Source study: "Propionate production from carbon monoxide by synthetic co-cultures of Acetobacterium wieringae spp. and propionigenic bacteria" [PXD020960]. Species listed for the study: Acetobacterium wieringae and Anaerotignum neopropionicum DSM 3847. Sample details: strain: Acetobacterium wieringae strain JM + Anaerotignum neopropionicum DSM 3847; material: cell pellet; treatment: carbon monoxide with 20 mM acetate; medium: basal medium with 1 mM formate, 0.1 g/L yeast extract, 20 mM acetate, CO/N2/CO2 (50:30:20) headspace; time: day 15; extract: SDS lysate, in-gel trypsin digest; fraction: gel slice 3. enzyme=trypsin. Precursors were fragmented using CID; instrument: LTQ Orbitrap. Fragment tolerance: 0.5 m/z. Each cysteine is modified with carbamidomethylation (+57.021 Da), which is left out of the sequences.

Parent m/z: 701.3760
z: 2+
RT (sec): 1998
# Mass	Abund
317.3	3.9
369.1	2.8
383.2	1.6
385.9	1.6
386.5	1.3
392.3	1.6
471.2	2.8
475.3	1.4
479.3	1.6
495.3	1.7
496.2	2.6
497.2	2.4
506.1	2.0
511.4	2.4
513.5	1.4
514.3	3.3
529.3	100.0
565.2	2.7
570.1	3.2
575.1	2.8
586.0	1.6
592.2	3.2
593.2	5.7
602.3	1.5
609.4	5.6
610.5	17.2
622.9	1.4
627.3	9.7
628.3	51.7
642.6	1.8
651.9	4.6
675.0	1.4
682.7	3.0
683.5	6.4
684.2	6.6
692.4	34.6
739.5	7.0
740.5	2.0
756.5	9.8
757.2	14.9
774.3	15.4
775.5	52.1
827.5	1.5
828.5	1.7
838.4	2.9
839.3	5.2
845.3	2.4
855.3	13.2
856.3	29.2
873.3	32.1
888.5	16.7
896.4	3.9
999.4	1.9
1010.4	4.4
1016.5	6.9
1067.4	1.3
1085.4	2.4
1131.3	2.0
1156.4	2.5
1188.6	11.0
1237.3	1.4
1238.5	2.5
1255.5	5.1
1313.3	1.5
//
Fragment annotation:
mz,ion
529.3,y5
775.5,y7
628.3,y6
692.4,precursor-H2O++
873.3,b8
856.3,b8-NH3
888.5,y8
774.3,b7
757.2,b7-NH3
855.3,b8-H2O
1188.6,y11
627.3,b6
1016.5,y9
609.4,b6-H2O
1255.5,b12
651.9,y12++
317.3,y3
514.3,b5
369.1,b4-NH3
496.2,b5-H2O
1238.5,b12-NH3
1156.4,b11
1085.4,b10
845.3,a8
Best hit: VNGDQLFVPDAVK
ID confidence: 0.99
Runners-up: none found
Explained intensity: 77% | Cleavages seen: 10 of 12 | Precursor neutral mass: 1400.737 Da | Stretches of unproven order: G3-D4, P9-D10